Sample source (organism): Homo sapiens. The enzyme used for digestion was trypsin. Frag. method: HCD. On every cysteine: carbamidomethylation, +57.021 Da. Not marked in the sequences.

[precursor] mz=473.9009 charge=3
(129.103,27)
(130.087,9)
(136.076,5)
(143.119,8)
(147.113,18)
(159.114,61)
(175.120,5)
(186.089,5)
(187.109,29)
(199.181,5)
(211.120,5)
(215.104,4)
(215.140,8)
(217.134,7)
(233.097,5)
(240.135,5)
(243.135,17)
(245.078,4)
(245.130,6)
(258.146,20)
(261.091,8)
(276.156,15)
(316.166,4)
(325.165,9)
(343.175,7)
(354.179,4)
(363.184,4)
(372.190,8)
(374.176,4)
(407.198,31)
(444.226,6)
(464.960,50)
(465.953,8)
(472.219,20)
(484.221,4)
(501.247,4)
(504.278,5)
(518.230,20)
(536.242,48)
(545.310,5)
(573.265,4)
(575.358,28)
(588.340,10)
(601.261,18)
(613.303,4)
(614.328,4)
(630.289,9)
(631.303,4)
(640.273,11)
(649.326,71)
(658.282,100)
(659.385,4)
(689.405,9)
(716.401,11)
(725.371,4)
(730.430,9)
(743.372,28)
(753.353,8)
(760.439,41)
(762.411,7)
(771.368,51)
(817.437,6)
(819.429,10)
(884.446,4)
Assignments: [(129.103, "y1-H2O"), (130.087, "y1-NH3"), (147.113, "y1"), (211.120, "b2-NH3"), (215.140, "internal-LE-CO"), (233.097, "internal-EM-CO"), (243.135, "internal-LE"), (245.078, "internal-DE"), (258.146, "y2-H2O"), (261.091, "internal-EM"), (276.156, "y2"), (325.165, "y5^2"), (343.175, "b3"), (374.176, "internal-LEM"), (407.198, "y3"), (444.226, "a4"), (472.219, "b4"), (518.230, "y4-H2O"), (536.242, "y4"), (573.265, "a5"), (601.261, "b5"), (630.289, "a6"), (640.273, "b6-H2O"), (649.326, "y5"), (658.282, "b6"), (743.372, "a7"), (753.353, "b7-H2O"), (762.411, "y6"), (771.368, "b7"), (819.429, "y7"), (884.446, "b8")]
Suggested sequence: ARDEEGLLEMQ(+0.98)K
Confidence: 99%
Mods: deamidation on Q11 | Precursor error: +6.8 ppm | Explained intensity: 62% | Bond coverage: 9 of 11 | Residues the ladder does not order: A1-D3